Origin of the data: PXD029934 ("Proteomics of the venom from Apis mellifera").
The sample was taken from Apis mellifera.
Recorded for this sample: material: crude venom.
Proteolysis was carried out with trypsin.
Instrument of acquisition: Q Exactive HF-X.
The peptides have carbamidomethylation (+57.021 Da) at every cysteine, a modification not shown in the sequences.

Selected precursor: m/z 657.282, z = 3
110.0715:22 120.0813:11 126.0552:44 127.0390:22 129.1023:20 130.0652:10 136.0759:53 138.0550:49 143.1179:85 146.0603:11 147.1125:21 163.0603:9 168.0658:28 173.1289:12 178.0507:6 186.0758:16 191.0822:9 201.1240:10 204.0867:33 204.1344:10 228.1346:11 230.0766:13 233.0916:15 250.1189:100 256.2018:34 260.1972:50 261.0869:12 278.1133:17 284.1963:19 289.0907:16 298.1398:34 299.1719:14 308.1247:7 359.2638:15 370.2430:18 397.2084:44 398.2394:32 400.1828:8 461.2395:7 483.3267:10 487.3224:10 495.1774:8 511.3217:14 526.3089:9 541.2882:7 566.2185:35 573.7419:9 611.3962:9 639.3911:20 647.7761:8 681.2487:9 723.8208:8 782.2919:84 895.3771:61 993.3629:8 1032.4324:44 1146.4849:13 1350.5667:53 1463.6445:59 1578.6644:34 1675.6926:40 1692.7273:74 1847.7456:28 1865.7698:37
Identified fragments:
y(3) +CCR: 495.1774
y(4) +A: 566.2185
y(5) +D: 681.2487
y(6) +T: 782.2919
y(7) +I: 895.3771
y(8) +H: 1032.4324
y(9) +N: 1146.4849
y(9)^2: 573.7419
y(11) +GF: 1350.5667
y(12) +L: 1463.6445
y(13) +D: 1578.6644
y(14) +N: 1692.7273
b(2) +NY: 278.1133
y(12)-NH3^2: 723.8208
y(14)-NH3: 1675.6926
b(2)-NH3: 261.0869
a(2): 250.1189
int ND: 230.0766
int NDLG: 400.1828
Imm-H: 110.0715
Imm-F: 120.0813
Imm-Y: 136.0759
Top candidate: NYNDLGFNHITDACCR
Confidence: confident, 99%
Mods: only the fixed ones
Elemental formula: C81H120N26O28S2
Monoisotopic mass: 1968.8207 Da
Share of listed intensity explained: 47%
Bond coverage: 11 of 15
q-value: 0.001
Protein: Phospholipase A2 (LOC724436, A0A7M7LKE8)
Protein positions: 56-71
Taxon: Apis mellifera
Stretches of unproven order: N1-Y2, G6-F7, C14-R16